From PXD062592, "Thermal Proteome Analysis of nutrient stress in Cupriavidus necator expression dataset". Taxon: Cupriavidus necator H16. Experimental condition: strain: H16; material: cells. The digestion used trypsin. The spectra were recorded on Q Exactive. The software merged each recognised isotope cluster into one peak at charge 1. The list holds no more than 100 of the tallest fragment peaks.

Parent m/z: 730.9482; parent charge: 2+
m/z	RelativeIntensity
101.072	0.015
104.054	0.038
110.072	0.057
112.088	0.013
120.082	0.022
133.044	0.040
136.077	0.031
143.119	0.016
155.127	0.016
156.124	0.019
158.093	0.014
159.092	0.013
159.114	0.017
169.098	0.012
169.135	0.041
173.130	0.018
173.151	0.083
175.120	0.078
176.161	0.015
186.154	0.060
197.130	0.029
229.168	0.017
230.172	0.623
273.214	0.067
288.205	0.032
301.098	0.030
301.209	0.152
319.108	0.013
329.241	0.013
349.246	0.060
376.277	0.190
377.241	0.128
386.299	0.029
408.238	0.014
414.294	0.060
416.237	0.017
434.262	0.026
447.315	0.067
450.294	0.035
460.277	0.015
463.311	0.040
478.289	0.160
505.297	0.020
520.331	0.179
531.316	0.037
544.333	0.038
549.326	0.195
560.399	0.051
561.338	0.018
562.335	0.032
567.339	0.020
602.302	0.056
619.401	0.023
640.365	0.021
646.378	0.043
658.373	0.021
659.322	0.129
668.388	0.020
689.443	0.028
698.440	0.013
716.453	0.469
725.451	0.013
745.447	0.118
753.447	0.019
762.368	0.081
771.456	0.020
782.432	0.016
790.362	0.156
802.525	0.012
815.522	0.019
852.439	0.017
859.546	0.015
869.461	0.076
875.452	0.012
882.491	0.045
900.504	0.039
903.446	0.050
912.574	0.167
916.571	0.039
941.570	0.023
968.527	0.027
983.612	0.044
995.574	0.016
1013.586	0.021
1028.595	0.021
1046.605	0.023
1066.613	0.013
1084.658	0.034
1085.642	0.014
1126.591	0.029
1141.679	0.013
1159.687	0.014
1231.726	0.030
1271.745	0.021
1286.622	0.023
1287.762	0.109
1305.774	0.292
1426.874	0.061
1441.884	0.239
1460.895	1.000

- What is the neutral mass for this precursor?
  By the relation M = (m/z − 1.00728) × 2, M is 1459.882 Da.

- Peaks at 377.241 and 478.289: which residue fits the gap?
  The separation is 101.048, consistent with threonine (T) at residue mass 101.048.

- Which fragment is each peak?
  376.277 (y1), 463.311 (y2), 520.331 (y3), 619.401 (y4), 716.453 (y5), 815.522 (y6), 912.574 (y7), 983.612 (y8), 1084.658 (y9), 377.241 (b1), 478.289 (b2), 549.326 (b3), 646.378 (b4), 745.447 (b5), 941.570 (b7), 698.440 (y5-H2O), 460.277 (b2-H2O), 531.316 (b3-H2O), 349.246 (a1), 450.294 (a2), 1460.895 (precursor), 120.082 (immonium F), 230.172 (intact tag)

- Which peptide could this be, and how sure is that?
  {"(+229.16)-FTAPVPVGSK(+229.16)": "99%"}

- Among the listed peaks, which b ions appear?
  b1, b2, b3, b4, b5 and b7.